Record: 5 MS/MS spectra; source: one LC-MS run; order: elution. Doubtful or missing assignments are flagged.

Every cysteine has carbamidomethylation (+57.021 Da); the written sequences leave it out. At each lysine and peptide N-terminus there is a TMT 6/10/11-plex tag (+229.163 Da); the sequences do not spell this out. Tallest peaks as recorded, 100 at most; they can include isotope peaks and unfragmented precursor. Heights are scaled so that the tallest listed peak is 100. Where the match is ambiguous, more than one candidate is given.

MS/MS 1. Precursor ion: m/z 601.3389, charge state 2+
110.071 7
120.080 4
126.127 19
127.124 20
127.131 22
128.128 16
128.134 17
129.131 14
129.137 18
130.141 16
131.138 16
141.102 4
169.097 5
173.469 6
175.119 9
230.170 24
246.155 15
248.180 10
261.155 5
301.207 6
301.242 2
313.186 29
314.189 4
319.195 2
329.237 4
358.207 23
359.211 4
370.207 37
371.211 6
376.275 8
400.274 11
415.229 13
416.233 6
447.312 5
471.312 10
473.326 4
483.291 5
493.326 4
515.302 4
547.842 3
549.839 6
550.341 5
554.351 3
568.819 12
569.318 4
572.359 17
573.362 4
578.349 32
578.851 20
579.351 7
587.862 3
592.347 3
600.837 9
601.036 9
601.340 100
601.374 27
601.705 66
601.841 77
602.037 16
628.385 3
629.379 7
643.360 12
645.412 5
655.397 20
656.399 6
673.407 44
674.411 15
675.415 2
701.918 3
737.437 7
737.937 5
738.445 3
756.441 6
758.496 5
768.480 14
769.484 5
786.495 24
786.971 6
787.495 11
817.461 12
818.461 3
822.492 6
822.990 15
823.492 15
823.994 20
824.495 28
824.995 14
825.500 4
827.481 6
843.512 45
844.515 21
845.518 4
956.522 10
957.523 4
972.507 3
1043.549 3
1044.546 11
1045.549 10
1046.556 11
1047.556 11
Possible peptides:
1) GEVQIAEAR [75%]
Neutral mass: 1200.663 Da
Peaks accounted for: y1 = 175.119, y2 = 246.155, b3 = 515.302, b4 = 643.360, b5 = 756.441, b6 = 827.481, b7 = 956.522, precursor^2 = 601.340, intact tag = 230.170, reporter = 126.127, reporter = 127.124, reporter = 127.131, reporter = 128.128, reporter = 128.134, reporter = 129.131, reporter = 129.137, reporter = 130.141, reporter = 131.138, precursor^2+i = 601.841, b7+i = 957.523

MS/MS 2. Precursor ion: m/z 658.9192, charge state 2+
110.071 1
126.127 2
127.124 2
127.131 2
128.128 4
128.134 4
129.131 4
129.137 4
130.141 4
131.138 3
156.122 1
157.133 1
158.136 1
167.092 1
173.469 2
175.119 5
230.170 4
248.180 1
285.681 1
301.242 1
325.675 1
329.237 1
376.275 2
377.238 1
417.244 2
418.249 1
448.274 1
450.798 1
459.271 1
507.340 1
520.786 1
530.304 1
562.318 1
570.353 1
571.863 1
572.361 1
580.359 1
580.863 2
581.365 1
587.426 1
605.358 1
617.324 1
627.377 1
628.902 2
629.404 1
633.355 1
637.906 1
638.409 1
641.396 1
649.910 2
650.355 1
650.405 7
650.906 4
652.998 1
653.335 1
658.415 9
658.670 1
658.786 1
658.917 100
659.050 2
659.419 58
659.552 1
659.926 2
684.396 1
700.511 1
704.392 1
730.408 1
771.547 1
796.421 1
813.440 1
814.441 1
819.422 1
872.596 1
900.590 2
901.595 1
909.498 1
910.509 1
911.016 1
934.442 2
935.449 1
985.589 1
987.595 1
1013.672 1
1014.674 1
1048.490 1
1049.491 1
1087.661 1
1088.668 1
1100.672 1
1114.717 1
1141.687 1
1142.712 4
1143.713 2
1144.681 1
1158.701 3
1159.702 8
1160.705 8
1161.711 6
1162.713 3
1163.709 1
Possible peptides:
1) KLAELER [80%]
Neutral mass: 1315.824 Da
Peaks accounted for: y1 = 175.119, y3 = 417.244, y5 = 617.324, y6 = 730.408, b1 = 587.426, b2 = 700.511, b3 = 771.547, b4 = 900.590, b4^2 = 450.798, b5 = 1013.672, b5^2 = 507.340, b6 = 1142.712, b6^2 = 571.863, a4 = 872.596, a6 = 1114.717, precursor-H2O^2 = 649.910, precursor-NH3^2 = 650.405, precursor^2 = 658.917, intact tag = 230.170, reporter = 126.127, reporter = 127.124, reporter = 127.131, reporter = 128.128, reporter = 128.134, reporter = 129.131, reporter = 129.137, reporter = 130.141, reporter = 131.138, y3+i = 418.249, b6^2+i = 572.361, precursor-NH3^2+i = 650.906, precursor^2+i = 659.419, precursor^2+2i = 659.926, b4+i = 901.595, b5+i = 1014.674, b6+i = 1143.713

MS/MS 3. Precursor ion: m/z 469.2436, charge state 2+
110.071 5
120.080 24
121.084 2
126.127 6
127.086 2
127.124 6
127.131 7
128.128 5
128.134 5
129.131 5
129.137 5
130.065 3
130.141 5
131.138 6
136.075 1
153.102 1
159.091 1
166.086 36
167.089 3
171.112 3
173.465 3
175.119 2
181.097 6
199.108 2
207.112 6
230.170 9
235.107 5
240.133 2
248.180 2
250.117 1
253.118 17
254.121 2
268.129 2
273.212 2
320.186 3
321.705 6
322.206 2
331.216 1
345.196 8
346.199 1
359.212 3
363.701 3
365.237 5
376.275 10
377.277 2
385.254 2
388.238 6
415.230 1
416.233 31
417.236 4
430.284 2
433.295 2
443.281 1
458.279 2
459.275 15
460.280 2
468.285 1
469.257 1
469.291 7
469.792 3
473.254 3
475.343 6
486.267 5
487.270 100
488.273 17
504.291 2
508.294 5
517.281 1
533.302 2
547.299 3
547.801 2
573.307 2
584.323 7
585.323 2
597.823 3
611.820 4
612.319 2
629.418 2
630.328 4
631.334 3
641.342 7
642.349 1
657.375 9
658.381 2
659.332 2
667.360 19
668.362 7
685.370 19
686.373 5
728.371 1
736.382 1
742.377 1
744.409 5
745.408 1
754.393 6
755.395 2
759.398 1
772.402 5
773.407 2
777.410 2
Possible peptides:
1) DAAPTSF [85%]
Modifications: only the fixed ones
Bonds covered: 6 of 6
Protein match: Cell division control protein 73 C-terminal domain-containing protein (CTHT_0033180, G0S5J5)
Species: Chaetomium thermophilum
Neutral mass: 936.473 Da
Peaks accounted for: y1 = 166.086, y2 = 253.118, b1 = 345.196, b2 = 416.233, b3 = 487.270, b4 = 584.323, b5 = 685.370, b6 = 772.402, y2-H2O = 235.107, b5-H2O = 667.360, b6-H2O = 754.393, a2 = 388.238, a3 = 459.275, a5 = 657.375, a6 = 744.409, int(PT-CO) = 171.112, int(PT-H2O) = 181.097, int(PT) = 199.108, int(AAP) = 240.133, Imm-F = 120.080, intact tag = 230.170, reporter = 126.127, reporter = 127.124, reporter = 127.131, reporter = 128.128, reporter = 128.134, reporter = 129.131, reporter = 129.137, reporter = 130.141, reporter = 131.138, Imm-F+i = 121.084, y1+i = 167.089, y2+i = 254.121, b1+i = 346.199, b2+i = 417.236, a3+i = 460.280, b3+i = 488.273, b4+i = 585.323, a5+i = 658.381, b5-H2O+i = 668.362, b5+i = 686.373, a6+i = 745.408, b6-H2O+i = 755.395, b6+i = 773.407

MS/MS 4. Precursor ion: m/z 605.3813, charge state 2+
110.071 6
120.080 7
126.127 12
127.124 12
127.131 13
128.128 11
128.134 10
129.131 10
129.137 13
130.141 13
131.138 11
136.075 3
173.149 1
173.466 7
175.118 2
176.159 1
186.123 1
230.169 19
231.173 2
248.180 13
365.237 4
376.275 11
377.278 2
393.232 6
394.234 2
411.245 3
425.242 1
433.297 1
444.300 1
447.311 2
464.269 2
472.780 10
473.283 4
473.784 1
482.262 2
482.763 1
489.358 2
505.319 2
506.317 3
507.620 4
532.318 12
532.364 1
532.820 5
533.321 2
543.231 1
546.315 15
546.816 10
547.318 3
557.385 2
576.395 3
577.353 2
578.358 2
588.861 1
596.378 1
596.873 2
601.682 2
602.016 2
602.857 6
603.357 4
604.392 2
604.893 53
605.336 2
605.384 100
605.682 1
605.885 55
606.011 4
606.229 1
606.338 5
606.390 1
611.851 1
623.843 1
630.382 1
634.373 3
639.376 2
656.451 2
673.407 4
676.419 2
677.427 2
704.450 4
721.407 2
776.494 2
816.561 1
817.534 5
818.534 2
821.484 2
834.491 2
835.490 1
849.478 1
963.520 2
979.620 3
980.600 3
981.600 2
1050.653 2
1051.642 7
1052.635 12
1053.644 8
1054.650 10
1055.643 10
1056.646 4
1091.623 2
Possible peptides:
1) YLASLGK [55%]
Neutral mass: 1208.748 Da
Peaks accounted for: y1 = 376.275, y2 = 433.297, y5 = 704.450, y6 = 817.534, b1 = 393.232, b2 = 506.317, b3 = 577.353, b6 = 834.491, a1 = 365.237, precursor-H2O^2 = 596.378, precursor-NH3^2 = 596.873, precursor^2 = 605.384, Imm-Y = 136.075, intact tag = 230.169, reporter = 126.127, reporter = 127.124, reporter = 127.131, reporter = 128.128, reporter = 128.134, reporter = 129.131, reporter = 129.137, reporter = 130.141, reporter = 131.138, intact tag+i = 231.173, y1+i = 377.278, b1+i = 394.234, precursor^2+i = 605.885, y6+i = 818.534, b6+i = 835.490

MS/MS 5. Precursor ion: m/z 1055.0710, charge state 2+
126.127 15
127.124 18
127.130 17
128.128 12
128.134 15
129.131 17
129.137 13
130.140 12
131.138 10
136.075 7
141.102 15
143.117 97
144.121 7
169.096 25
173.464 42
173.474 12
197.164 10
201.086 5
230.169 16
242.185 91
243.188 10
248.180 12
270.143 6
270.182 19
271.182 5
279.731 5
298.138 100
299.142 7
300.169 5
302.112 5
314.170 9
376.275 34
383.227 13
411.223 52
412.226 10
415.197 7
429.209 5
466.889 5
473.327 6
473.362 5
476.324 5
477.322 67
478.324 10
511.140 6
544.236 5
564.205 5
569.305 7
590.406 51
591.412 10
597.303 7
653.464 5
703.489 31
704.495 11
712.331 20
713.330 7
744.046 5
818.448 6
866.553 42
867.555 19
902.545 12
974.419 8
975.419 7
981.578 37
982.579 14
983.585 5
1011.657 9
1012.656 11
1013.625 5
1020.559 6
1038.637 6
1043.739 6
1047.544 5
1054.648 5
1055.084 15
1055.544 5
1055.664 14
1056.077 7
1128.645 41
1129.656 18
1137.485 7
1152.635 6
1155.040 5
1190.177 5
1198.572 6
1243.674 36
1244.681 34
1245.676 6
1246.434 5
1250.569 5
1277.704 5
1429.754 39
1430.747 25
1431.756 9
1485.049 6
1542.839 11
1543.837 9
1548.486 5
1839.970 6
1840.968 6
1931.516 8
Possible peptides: unassigned
Neutral mass: 2108.127 Da

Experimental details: Taxon: Thermochaetoides thermophila. Sample details: strain: CGMCC 3.17990; material: mycelium; medium: CCM medium; time: 3 days growth; temperature: 30, 50 and 55 °C mixed in one TMT set; fraction: 5. Digest: trypsin. Spectra were recorded on Q Exactive Plus using HCD fragmentation.